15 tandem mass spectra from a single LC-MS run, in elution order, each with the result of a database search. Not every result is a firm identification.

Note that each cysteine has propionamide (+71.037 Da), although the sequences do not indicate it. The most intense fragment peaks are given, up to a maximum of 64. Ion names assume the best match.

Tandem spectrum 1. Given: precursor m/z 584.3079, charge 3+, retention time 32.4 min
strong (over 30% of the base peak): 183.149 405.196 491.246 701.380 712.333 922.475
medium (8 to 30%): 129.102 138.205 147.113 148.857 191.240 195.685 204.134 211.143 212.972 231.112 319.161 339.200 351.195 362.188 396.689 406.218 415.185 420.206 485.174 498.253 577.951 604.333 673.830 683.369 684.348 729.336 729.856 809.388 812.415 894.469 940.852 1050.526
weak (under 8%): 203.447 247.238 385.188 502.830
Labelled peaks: 147.113 [y1], 204.134 [y2], 319.161 [y3], 420.206 [y4], 491.246 [y5], 604.333 [y6], 701.380 [y7], 351.195 [y7²⁺], 385.188 [b3], 712.333 [b6], 809.388 [b7], 405.196 [b7²⁺], 922.475 [b8], 1050.526 [b9], 129.102 [y1-H2O], 683.369 [y7-H2O], 684.348 [y7-NH3], 812.415 [y8-NH3], 406.218 [y8-H2O²⁺], 396.689 [b7-NH3²⁺], 183.149 [internal-PI-CO], 211.143 [internal-PI], 339.200 [internal-PIQ], 498.253 [internal-PIATN[+0.9840]]
Ranked matches:
1) NNRPTEPIQPIATN[+0.9840]GK (confidence 0.99)
Formula: C74H123N23O26
Theoretical neutral mass: 1749.9010 Da
Bond coverage: 11 of 15
Taxon: Bos taurus

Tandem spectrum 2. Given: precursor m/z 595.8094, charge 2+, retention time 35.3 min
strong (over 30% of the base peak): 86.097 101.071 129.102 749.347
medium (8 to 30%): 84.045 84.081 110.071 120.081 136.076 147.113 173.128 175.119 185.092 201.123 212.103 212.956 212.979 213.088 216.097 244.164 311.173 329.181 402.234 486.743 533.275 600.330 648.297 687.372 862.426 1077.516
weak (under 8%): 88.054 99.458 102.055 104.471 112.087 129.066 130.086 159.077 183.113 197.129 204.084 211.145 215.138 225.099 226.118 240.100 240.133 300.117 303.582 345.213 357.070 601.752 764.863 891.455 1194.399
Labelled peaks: 147.113 [y1], 345.213 [y3], 402.234 [y4], 533.275 [y5], 648.297 [y6], 749.347 [y7], 862.426 [y8], 1077.516 [y10], 201.123 [b2], 329.181 [b3], 129.102 [y1-H2O], 130.086 [y1-NH3], 486.743 [y9-H2O²⁺], 183.113 [b2-H2O], 311.173 [b3-H2O], 173.128 [a2], 197.129 [internal-LT-H2O], 215.138 [internal-LT], 216.097 [internal-SQ], 84.045 [Q-NH3 immonium], 84.081 [K-NH3 immonium], 86.097 [L/I immonium], 101.071 [Q immonium]
Ranked matches:
1) ISQLTN[+0.9840]MGPTK (confidence 0.99)
Formula: C50H87N13O18S
Theoretical neutral mass: 1189.6013 Da
Bond coverage: 9 of 10
Taxon: Bos taurus

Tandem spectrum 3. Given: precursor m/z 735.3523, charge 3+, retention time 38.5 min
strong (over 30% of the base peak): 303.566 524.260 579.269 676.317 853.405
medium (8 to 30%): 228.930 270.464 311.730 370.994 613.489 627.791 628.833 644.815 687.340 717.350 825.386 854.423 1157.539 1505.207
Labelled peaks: 687.340 [y5], 579.269 [y9²⁺], 627.791 [y10²⁺], 676.317 [y11²⁺], 853.405 [b8], 524.260 [b10²⁺]
Ranked matches:
1) GGRPNEIEPPPPEM[+15.9949]PPW[+31.9898]QK (confidence 0.35)

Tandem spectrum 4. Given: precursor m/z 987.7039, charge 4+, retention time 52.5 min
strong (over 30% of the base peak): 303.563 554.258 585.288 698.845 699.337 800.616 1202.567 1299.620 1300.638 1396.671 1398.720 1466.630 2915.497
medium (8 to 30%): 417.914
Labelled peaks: 585.288 [y5], 1202.567 [y10], 1299.620 [y11], 1396.671 [y12], 698.845 [y12²⁺], 554.258 [b7-H2O]
Ranked matches:
1) AAEAAASAYYNPGNPHNVYM[+15.9949]PTNQPPPPPYYPPEDK at M+3 (confidence 0.30)
2) AAEAAASAYYNP[+15.9949]GNPHNVYMPTNQPPPPPYYPPEDK at M+3 (confidence 0.15)

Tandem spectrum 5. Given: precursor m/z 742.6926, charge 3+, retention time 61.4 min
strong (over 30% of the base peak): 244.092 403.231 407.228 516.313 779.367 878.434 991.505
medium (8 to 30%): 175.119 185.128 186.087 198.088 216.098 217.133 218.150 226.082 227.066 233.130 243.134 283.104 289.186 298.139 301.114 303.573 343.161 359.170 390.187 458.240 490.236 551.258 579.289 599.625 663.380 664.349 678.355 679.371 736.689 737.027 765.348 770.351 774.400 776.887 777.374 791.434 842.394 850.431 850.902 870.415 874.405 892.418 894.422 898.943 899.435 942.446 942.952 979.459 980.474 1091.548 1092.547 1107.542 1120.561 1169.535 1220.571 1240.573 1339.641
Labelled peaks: 407.228 [y3], 842.394 [y7], 979.459 [y8], 490.236 [y8²⁺], 1169.535 [y9], 1240.573 [y10], 1339.641 [y11], 776.887 [y13²⁺], 898.943 [y15²⁺], 942.446 [y16²⁺], 244.092 [b2], 343.161 [b3], 226.082 [b2-H2O], 227.066 [b2-NH3], 770.351 [b7-H2O], 870.415 [b8-NH3], 850.902 [b15-H2O²⁺], 216.098 [a2], 736.689 [prec-H2O³⁺], 737.027 [prec-NH3³⁺], 359.170 [internal-PFN], 458.240 [internal-PFNV], 942.952 [y16²⁺+i]
Ranked matches:
1) QDVSPFNVVAW[+3.9949]HGNYTPYK (confidence 0.90)
Formula: C103H144N26O30
Theoretical neutral mass: 2225.0542 Da
Bond coverage: 10 of 18
Taxon: Bos taurus

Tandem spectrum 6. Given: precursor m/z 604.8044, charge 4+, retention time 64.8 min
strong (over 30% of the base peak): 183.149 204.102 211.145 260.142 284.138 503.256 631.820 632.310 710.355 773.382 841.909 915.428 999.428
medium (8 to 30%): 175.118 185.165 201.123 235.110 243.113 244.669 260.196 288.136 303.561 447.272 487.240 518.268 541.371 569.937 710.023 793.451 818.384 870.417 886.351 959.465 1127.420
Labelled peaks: 175.118 [y1], 503.256 [y5], 818.384 [y7], 915.428 [y8], 631.820 [y11²⁺], 773.382 [y13²⁺], 959.465 [y16²⁺], 710.023 [y18³⁺], 288.136 [b2], 260.142 [a2], 183.149 [internal-PL-CO], 211.145 [internal-PL], 284.138 [internal-PW], 710.355 [y18³⁺+i]
Ranked matches:
1) LCPLKDEPWPIHPWEPGSSR at M+1 (confidence 0.90)
Formula: C111H163N29O30S
Theoretical neutral mass: 2414.1841 Da
Bond coverage: 8 of 19
Taxon: Bos taurus

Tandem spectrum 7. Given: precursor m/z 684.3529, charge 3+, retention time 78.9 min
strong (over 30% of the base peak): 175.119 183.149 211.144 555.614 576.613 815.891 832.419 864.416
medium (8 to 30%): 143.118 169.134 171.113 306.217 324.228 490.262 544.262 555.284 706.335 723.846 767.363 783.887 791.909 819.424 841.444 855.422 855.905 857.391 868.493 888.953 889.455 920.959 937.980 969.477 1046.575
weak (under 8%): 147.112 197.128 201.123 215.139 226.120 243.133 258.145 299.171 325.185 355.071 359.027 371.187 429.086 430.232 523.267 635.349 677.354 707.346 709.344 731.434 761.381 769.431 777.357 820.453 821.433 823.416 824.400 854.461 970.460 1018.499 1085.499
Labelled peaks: -
Ranked matches: unassigned

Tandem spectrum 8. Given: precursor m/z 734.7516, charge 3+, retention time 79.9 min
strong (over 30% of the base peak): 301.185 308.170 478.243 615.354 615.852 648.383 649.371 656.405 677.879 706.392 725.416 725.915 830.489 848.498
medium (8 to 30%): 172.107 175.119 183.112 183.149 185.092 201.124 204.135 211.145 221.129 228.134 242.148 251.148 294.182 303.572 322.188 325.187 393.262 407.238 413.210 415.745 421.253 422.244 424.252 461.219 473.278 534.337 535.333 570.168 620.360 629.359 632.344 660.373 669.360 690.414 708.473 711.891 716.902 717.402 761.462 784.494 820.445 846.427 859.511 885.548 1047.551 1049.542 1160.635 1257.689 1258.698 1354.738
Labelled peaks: 294.182 [y2], 706.392 [y5], 820.445 [y6], 1047.551 [y8], 1160.635 [y9], 1257.689 [y10], 629.359 [y10²⁺], 1354.738 [y11], 677.879 [y11²⁺], 308.170 [b3], 421.253 [b4], 534.337 [b5], 648.383 [b6], 761.462 [b7], 848.498 [b8], 473.278 [b9²⁺], 478.243 [y3-H2O], 669.360 [y11-NH3²⁺], 830.489 [b8-H2O], 415.745 [b8-H2O²⁺], 393.262 [a4], 322.188 [internal-AHI], 325.187 [internal-PLN], 1258.698 [y10+i]
Ranked matches:
1) VAHILNLSPPLNLNPLW[+15.9949]FK (confidence 0.65)
2) VAHILNLSPPLNLNP[+15.9949]LWFK (confidence 0.10)

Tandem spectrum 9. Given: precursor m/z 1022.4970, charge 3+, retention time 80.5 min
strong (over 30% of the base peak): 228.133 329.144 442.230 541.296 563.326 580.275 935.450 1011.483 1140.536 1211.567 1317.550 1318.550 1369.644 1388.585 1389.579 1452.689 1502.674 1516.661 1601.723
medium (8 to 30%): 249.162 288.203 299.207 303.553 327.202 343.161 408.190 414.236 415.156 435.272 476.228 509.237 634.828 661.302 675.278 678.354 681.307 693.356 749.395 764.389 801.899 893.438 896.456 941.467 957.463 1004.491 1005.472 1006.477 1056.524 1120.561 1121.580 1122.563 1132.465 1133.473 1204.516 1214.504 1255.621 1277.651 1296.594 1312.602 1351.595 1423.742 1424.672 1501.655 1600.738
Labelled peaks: 408.190 [y3], 509.237 [y4], 580.275 [y5], 693.356 [y6], 764.389 [y7], 893.438 [y8], 1120.561 [y10], 1214.504 [b10]
Ranked matches:
1) EVENNLEEEQVVSLSSGVVQEALATNM[+15.9949]K at M+3 (confidence 0.60)
2) EVENNLEEEQ[+0.9840]VVSLSSGVVQEALATNM[+15.9949]K at M+2 (confidence 0.10)
3) EVENNLEEEQVVSLSSGVVQ[+0.9840]EALATNM[+15.9949]K at M+2 (confidence 0.05)
4) EVEN[+0.9840]NLEEEQVVSLSSGVVQEALATNM[+15.9949]K at M+2 (confidence 0.05)
Taxon: Bos taurus

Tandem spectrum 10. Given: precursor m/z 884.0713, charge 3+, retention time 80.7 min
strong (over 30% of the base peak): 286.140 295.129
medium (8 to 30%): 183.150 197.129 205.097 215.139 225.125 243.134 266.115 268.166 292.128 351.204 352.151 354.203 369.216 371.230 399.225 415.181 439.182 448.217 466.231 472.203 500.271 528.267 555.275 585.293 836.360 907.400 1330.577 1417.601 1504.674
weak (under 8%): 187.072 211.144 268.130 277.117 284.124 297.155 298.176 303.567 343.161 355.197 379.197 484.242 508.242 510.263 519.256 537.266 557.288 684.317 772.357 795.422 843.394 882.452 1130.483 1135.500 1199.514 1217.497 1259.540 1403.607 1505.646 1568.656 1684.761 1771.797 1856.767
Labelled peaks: 295.129 [y2], 352.151 [y3], 439.182 [y4], 836.360 [y7], 907.400 [y8], 1135.500 [y10], 1568.656 [y13], 286.140 [b3], 399.225 [b4], 528.267 [b5], 585.293 [b6], 795.422 [b8], 882.452 [b9], 277.117 [y2-H2O], 772.357 [y7-CH4SO], 1504.674 [y13-CH4SO], 268.130 [b3-H2O], 510.263 [b5-H2O], 371.230 [a4], 500.271 [a5], 183.150 [internal-PL-CO], 187.072 [internal-EG], 205.097 [internal-GF], 211.144 [internal-PL], 215.139 [internal-EI-CO], 225.125 [internal-EI-H2O], 243.134 [internal-EI], 266.115 [internal-EGP-H2O], 268.166 [internal-GPL], 284.124 [internal-EGP], 292.128 [internal-SGF], 298.176 [internal-PLS], 355.197 [internal-GPLS], 369.216 [internal-PLSA]
Ranked matches:
1) GVEIEGPLSAETNW[+31.9898]DIAHM[+15.9949]ISGFE (confidence 0.80)

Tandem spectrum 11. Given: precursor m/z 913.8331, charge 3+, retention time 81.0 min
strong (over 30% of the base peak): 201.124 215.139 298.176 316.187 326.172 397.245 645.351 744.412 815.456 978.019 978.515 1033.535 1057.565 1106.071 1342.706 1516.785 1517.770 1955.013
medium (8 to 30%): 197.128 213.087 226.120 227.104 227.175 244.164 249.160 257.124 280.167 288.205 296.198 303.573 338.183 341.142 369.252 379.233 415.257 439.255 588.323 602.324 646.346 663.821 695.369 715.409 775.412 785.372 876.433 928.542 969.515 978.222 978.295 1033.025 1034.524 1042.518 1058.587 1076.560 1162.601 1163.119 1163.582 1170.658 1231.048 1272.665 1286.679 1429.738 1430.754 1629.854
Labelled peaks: 338.183 [y2], 588.323 [y4], 645.351 [y5], 744.412 [y6], 815.456 [y7], 928.542 [y8], 1057.565 [y9], 1170.658 [y10], 1342.706 [y12], 1429.738 [y13], 1516.785 [y14], 1629.854 [y15], 1955.013 [y18], 978.019 [y18²⁺], 1106.071 [y21²⁺], 1162.601 [y22²⁺], 215.139 [b2], 316.187 [b3], 415.257 [b4], 969.515 [y18-NH3²⁺], 1033.025 [y19-H2O²⁺], 1033.535 [y19-NH3²⁺], 197.128 [b2-H2O], 298.176 [b3-H2O], 397.245 [b4-H2O], 978.515 [b10-H2O], 201.124 [internal-TV], 213.087 [internal-PD], 226.120 [internal-QP], 227.175 [internal-LL], 257.124 [internal-GAQ], 326.172 [internal-PDL], 341.142 [internal-QPD], 439.255 [internal-PDLL]
Ranked matches:
1) TLTVLGAQPDLLSSGDLELAVGHLYR at M+1 (confidence 0.99)
Formula: C122H200N32O39
Theoretical neutral mass: 2737.4650 Da
Bond coverage: 17 of 25
Taxon: Bos taurus

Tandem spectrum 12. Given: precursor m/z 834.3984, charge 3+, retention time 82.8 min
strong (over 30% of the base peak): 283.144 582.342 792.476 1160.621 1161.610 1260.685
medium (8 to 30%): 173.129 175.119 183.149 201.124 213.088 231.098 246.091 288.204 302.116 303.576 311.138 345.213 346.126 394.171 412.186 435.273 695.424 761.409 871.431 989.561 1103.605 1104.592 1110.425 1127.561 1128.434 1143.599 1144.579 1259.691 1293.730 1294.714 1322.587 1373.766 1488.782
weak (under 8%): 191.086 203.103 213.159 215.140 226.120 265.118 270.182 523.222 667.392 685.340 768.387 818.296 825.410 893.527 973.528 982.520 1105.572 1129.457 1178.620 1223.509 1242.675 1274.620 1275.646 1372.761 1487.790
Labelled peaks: 175.119 [y1], 288.204 [y2], 435.273 [y3], 582.342 [y4], 695.424 [y5], 792.476 [y6], 893.527 [y7], 1104.592 [y9], 1161.610 [y10], 1260.685 [y11], 1373.766 [y12], 1488.782 [y13], 311.138 [b2], 412.186 [b3], 1128.434 [b9], 989.561 [y8-H2O], 1143.599 [y10-H2O], 1144.579 [y10-NH3], 1242.675 [y11-H2O], 394.171 [b3-H2O], 523.222 [b4-H2O], 1110.425 [b9-H2O], 1223.509 [b10-H2O], 1322.587 [b11-H2O], 283.144 [a2], 203.103 [internal-TE-CO], 213.088 [internal-TE-H2O], 213.159 [internal-LV], 231.098 [internal-TE], 265.118 [internal-YT], 270.182 [internal-LVG], 302.116 [internal-WD], 346.126 [internal-TED]
Ranked matches:
1) FYTEDGNWDLVGN[-17.0265]NTPIFFIR (confidence 0.35)
2) FYTEDGNWDLVGNN[-17.0265]TPIFFIR (confidence 0.35)

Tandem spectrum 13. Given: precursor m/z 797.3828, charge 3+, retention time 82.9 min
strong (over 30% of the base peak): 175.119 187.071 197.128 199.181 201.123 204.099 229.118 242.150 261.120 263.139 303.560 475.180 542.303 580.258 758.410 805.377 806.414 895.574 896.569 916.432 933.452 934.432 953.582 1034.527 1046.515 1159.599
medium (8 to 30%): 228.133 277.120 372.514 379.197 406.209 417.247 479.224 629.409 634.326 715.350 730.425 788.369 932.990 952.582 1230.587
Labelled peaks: 175.119 [y1], 417.247 [y3], 805.377 [y6], 933.452 [y7], 1046.515 [y8], 1159.599 [y9], 242.150 [b2], 788.369 [y6-NH3], 916.432 [y7-NH3]
Ranked matches:
1) QLTPMQEEMAALLQQMEIER at M+1 (confidence 0.55)
2) QLTPMQ[+0.9840]EEMAALLQQMEIER (confidence 0.25)
3) Q[+0.9840]LTPMQEEMAALLQQMEIER (confidence 0.05)
Taxon: Bos taurus

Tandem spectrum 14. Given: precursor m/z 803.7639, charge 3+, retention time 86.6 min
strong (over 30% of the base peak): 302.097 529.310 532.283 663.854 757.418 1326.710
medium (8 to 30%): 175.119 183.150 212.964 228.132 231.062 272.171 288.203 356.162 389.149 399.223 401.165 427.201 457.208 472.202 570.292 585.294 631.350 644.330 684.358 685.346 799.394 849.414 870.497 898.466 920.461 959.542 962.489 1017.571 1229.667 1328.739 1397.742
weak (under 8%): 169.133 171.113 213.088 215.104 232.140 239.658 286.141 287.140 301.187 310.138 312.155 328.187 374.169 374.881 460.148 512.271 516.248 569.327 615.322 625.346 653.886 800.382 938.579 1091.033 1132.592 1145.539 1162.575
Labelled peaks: 175.119 [y1], 232.140 [y2], 529.310 [y5], 644.330 [y6], 757.418 [y7], 870.497 [y8], 1017.571 [y9], 1132.592 [y10], 1229.667 [y11], 615.322 [y11²⁺], 1326.710 [y12], 663.854 [y12²⁺], 1397.742 [y13], 231.062 [b2], 302.097 [b3], 401.165 [b4], 472.202 [b5], 585.294 [b6], 684.358 [b7], 799.394 [b8], 898.466 [b9], 171.113 [internal-AV], 213.088 [internal-PD], 215.104 [internal-VD], 286.141 [internal-DAV], 310.138 [internal-PPD], 328.187 [internal-LVD], 399.223 [internal-ALVD], 457.208 [internal-PPDF], 570.292 [internal-PPDFI]
Ranked matches:
1) DDAVALVDVIAPPDFILDSPIGR at M+1 (confidence 0.99)
Formula: C109H174N26O35
Theoretical neutral mass: 2407.2635 Da
Bond coverage: 19 of 22
Taxon: Bos taurus

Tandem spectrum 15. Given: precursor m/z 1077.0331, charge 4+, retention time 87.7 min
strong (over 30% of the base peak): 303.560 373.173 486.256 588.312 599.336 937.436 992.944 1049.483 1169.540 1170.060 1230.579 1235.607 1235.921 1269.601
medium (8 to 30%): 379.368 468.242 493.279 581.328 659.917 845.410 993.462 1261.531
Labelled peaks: 588.312 [y5], 845.410 [y7], 1261.531 [y11], 1169.540 [y20²⁺], 1269.601 [y22²⁺], 1235.607 [y34³⁺], 486.256 [b5], 599.336 [b6], 468.242 [b5-H2O], 581.328 [b6-H2O], 373.173 [internal-LSGD], 493.279 [internal-PGPLQ]
Ranked matches:
1) LLSGDIPGPLQGSGQDMVSILQLVQNLMHGDEDEQPQSTR at M+2 (confidence 0.30)
2) LLSGDIPGPLQGSGQDMVSILQLVQN[+0.9840]LMHGDEDEQPQSTR at M+1 (confidence 0.25)
3) LLSGDIPGPLQGSGQDMVSILQLVQ[+0.9840]NLMHGDEDEQPQSTR at M+1 (confidence 0.05)

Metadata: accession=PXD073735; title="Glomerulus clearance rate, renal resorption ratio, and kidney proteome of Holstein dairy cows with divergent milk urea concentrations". Source species: Bos taurus. The proteins were cleaved with trypsin. MS used: Q Exactive HF.